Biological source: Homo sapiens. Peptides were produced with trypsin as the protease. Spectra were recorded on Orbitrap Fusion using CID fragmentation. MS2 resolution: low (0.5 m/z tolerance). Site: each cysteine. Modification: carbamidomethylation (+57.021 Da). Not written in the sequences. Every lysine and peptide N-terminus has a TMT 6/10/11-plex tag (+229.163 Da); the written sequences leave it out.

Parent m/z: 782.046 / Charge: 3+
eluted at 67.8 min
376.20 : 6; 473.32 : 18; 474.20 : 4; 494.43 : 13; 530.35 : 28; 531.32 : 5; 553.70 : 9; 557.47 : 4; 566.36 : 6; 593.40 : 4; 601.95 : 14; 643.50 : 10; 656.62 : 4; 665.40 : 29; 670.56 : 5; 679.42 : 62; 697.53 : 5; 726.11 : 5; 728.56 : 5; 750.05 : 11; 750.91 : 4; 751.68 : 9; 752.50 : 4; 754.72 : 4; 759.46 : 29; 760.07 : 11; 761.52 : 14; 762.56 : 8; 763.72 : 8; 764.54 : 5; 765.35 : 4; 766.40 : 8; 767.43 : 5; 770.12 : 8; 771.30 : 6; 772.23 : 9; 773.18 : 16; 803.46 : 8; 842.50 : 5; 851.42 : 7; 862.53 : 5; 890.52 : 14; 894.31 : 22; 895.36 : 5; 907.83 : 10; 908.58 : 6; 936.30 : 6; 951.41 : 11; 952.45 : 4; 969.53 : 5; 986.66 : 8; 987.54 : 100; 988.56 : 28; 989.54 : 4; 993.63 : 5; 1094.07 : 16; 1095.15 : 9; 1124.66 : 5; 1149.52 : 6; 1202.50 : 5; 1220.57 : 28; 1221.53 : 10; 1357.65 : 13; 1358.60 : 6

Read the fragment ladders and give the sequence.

Precursor at m/z 782.046 and 3+, hence neutral mass 2343.116 Da.

From a start of water plus a proton (19.018), the y ions read from the C-terminal end:
y1 376.20: +357.18 = K(+229.16)
y2 473.32: +97.12 = P
y3 530.35: +57.03 = G
y4 643.50: +113.15 = L/I
y5 803.46: +159.96 = C(+57.02)
y6 890.52: +87.06 = S
y7 987.54: +97.02 = P
y8 1124.66: +137.12 = H
Delta mass, final y ion to intact peptide (MH+): 1219.46 = a stretch that the mass alone does not identify

b series, read from the N-terminus, beginning at a proton (1.007):
b ion 766.40: +765.39 = a stretch that the mass alone does not identify
b ion 894.31: +127.91 = Q
b ion 951.41: +57.10 = G
b ion 1149.52: +198.11 = perhaps P + T, or V + V (order unknown)
b ion 1220.57: +71.05 = A
b ion 1357.65: +137.08 = H

Result: <765.39>QG<198.11>AHPSCLGPK, incomplete where a mass is shown. Leu and Ile weigh the same, so both are written L.

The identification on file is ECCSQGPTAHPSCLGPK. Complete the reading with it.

765.39 Da is (tmt)-EC(cam)C(cam)S, whose residues add up to 765.299.
198.11 Da is PT, whose residues add up to 198.100.
Whole peptide: calculated 2343.118 Da, measured 2343.116.

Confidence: secure, 99%
Peak assignments: 376.20 y1, 473.32 y2, 474.20 y2 isotope, 494.43 y7^2+, 530.35 y3, 531.32 y3 isotope, 566.36 b8-H2O^2+, 601.95 b9-H2O^2+, 643.50 y4, 679.42 b10^2+, 697.53 y11^2+, 726.11 y12^2+, 766.40 b4, 767.43 b4 isotope, 803.46 y5, 842.50 b13-H2O^2+, 851.42 b13^2+, 890.52 y6, 894.31 b5, 895.36 b5 isotope, 907.83 b14^2+, 951.41 b6, 952.45 b6 isotope, 969.53 y7-H2O, 987.54 y7, 988.56 y7 isotope, 993.63 y16^2+, 1124.66 y8, 1149.52 b8, 1202.50 b9-H2O, 1220.57 b9, 1221.53 b9 isotope, 1357.65 b10, 1358.60 b10 isotope